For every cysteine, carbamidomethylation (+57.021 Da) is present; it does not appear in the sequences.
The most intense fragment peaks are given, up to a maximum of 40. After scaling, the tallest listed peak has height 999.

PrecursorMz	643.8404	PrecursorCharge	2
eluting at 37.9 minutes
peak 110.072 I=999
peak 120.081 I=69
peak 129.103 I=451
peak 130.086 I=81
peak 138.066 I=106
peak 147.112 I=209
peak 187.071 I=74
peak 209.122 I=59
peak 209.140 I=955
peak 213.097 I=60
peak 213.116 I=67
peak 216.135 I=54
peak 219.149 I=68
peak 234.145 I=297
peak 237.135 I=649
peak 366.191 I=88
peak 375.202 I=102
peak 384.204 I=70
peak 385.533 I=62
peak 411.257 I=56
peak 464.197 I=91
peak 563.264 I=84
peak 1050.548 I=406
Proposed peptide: HVFVQLVDDSK
Confidence in the match: 0.99
PTMs: none
Molecular formula: C58H91N15O18
Mass error: -0.3 ppm
Bond coverage: 6 of 10
From protein: 50S ribosomal protein L18 (rplR, A0ACD4B450)
Measured neutral mass: 1285.666 Da
Residues the ladder does not order: H1-V2, V4-L6
Assignments: 147.112 is y1, 234.145 is y2, 464.197 is y4, 563.264 is y5, 1050.548 is y9, 237.135 is b2, 384.204 is b3, 129.103 is y1-H2O, 130.086 is y1-NH3, 216.135 is y2-H2O, 366.191 is b3-H2O, 209.140 is a2, 375.202 is FVQ internal, 110.072 is imm(H), 120.081 is imm(F)

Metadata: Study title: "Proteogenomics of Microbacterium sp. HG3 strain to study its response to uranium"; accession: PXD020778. Material from Microbacterium sp. was analysed. Recorded for this sample: strain: HG3. Protease for the digest: trypsin. Spectra from Q Exactive HF.